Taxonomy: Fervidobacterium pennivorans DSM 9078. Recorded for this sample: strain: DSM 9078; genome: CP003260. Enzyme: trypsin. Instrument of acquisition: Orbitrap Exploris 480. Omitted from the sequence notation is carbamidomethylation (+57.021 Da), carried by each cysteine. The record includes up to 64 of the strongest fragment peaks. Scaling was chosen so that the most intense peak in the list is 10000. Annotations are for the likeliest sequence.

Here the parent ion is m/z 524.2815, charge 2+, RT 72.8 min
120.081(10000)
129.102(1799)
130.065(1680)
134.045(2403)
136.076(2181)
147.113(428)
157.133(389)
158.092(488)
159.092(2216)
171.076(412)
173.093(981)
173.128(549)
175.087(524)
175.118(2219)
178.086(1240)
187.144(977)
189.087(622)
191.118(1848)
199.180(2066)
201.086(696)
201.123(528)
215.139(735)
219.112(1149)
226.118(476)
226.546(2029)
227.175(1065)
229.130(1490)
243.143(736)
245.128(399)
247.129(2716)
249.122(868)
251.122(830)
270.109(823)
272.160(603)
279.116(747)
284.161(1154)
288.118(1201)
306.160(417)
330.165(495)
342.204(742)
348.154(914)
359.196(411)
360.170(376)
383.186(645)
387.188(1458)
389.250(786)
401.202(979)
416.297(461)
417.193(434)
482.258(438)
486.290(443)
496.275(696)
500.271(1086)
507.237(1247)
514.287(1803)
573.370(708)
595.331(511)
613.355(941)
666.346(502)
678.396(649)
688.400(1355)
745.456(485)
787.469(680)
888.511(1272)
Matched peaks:
134.045: y(1)
247.129: y(2)
227.175: b(2)
342.204: b(3)
514.287: b(5)
613.355: b(6)
330.165: y(3)-H2O
417.193: y(4)-H2O
496.275: b(5)-H2O
199.180: a(2)
486.290: a(5)
Candidates, best first:
1. LLDTAVSTLD (confident, 99%)
Modifications: none | Molecular formula: C45H78N10O18 | Monoisotopic mass: 1046.5496 Da | Error: -1.1 ppm | Bonds covered: 6 of 9 | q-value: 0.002 | Protein match: ABC-type dipeptide transport system, periplasmic component (Ferpe_0409, H9UAK6) | Peptide ends: one end was not made by the enzyme | Order taken from the database: T4-A5, S7-T8